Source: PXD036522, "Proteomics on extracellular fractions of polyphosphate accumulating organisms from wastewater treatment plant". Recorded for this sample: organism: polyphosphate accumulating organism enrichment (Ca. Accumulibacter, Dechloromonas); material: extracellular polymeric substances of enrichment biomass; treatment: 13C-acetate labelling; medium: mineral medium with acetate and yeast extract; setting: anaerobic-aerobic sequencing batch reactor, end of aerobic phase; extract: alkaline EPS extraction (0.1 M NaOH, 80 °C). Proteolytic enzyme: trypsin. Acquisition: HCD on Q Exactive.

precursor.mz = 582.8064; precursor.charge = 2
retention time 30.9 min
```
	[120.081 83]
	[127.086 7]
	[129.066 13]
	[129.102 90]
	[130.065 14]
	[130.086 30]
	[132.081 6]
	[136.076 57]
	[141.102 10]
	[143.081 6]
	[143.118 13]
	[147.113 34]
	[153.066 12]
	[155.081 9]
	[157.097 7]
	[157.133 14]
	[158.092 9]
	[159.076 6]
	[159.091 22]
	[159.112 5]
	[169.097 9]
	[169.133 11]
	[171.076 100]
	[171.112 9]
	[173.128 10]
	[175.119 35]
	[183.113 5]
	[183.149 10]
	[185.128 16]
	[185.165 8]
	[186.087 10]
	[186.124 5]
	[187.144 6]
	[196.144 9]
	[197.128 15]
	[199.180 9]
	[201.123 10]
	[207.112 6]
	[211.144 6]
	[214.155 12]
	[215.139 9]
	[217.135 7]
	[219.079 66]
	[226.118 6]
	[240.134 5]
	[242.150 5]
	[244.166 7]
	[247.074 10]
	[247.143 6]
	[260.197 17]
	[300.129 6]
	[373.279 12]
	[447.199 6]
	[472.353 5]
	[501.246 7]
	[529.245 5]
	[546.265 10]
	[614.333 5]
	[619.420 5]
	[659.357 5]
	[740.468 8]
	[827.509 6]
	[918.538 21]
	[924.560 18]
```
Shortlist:
#1 DMGGGQFVILK, probability 0.99
Chemical formula: C52H85N13O15S; Calculated mass: 1163.6009 Da; Matched intensity: 38%; Residues the ladder does not order: D1-M2, G3-Q6
Annotated peaks:
- y(1)+, 147.113
- y(2)+, 260.197
- y(3)+, 373.279
- y(4)+, 472.353
- y(5)+, 619.420
- y(9)+, 918.538
- b(2)+, 247.074
- y(1)-H2O+, 129.102
- y(1)-NH3+, 130.086
- a(2)+, 219.079
- internal-GGGQ, 300.129
- immonium F, 120.081